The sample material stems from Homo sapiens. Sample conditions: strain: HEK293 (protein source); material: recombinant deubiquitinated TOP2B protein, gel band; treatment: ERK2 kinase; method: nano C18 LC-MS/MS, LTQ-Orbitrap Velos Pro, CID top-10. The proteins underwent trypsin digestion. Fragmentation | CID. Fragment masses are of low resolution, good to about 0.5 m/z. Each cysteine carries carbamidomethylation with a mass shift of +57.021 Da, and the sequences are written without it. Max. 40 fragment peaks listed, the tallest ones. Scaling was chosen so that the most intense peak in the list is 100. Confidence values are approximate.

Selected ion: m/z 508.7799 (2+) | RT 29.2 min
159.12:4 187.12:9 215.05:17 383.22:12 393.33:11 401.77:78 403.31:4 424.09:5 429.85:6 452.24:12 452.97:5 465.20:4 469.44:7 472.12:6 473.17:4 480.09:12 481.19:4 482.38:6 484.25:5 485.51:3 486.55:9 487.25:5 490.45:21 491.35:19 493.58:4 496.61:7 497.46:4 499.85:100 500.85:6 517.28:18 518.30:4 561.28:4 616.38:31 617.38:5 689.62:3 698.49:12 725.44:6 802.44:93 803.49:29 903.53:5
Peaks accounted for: 403.31 y(4) | 517.28 y(5) +N | 616.38 y(6) +V | 802.44 y(7) +W | 401.77 y(7)(2+) | 903.53 y(8) +T | 452.24 y(8)(2+) | 215.05 b(2) +LT | 383.22 b(3)-H2O | 482.38 b(4)-H2O | 187.12 a(2) | 499.85 precursor-H2O(2+) | 159.12 immonium W | 518.30 y(5) isotope | 617.38 y(6) isotope | 803.49 y(7) isotope
Potential peptides:
1. LTWVNNAAK - 0.99
Chemical formula: C46H73N13O13
Precursor mass error: +0.2 ppm
Share of listed intensity explained: 71%
From protein: Isoform Beta-1 of DNA topoisomerase 2-beta (TOP2B, Q02880-2)
Taxon: Homo sapiens
Neutral mass: 1015.545 Da
Cleavage: one end was not made by the enzyme
Order not fixed by the main ion series: N6-K9